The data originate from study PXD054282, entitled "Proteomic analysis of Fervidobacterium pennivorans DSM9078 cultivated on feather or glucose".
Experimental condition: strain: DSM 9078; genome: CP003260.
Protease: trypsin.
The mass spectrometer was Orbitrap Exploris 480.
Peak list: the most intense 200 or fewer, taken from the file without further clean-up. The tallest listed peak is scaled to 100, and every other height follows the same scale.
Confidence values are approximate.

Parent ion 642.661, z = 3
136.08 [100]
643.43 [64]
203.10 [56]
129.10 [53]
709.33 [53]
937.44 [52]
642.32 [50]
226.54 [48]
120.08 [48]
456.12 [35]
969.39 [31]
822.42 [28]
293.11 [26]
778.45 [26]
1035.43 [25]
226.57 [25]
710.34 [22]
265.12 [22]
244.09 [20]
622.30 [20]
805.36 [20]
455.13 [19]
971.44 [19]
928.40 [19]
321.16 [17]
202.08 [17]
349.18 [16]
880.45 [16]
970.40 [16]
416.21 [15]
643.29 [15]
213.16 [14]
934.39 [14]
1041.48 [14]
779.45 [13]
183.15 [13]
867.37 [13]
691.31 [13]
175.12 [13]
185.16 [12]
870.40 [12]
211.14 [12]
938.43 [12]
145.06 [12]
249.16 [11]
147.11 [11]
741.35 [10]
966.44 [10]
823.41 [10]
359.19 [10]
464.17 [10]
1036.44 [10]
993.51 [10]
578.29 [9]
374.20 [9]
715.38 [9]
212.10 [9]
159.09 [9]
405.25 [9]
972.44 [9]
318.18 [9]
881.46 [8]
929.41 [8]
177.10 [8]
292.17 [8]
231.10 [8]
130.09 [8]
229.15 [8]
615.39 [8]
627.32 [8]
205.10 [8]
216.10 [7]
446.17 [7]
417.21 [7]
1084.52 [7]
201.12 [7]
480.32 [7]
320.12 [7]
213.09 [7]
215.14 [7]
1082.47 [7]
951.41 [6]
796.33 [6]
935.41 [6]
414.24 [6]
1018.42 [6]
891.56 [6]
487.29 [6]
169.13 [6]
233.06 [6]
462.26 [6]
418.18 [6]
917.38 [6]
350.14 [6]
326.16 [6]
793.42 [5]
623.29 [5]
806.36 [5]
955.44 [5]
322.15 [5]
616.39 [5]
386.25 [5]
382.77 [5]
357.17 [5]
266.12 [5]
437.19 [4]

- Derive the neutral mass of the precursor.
  The calculation (m/z − 1.00728) × 3 returns 1924.961 Da.

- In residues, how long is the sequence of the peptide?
  Its length is 17 residues.

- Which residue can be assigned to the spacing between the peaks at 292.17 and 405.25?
  Peak-to-peak difference 113.08; matches leucine or isoleucine (L/I), residue mass 113.08.

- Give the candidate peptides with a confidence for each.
  YKLPLYITENGM[+15.9949]AGPDK
Assignment confidence: 99%

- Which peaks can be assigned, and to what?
  129.10 is y1-H2O, 130.09 is y1-NH3, 136.08 is Y immonium, 147.11 is y1, 292.17 is b2, 359.19 is y3, 374.20 is PLY internal, 405.25 is b3, 416.21 is y4, 615.39 is b5, 691.31 is y7, 741.35 is y8-CH4SO, 778.45 is b6, 779.45 is b6 iso1, 805.36 is y8, 806.36 is y8 iso1, 870.40 is y9-CH4SO, 917.38 is y9-NH3, 934.39 is y9, 971.44 is y10-CH4SO, 972.44 is y10-CH4SO iso1, 1018.42 is y10-NH3, 1035.43 is y10, 1036.44 is y10 iso1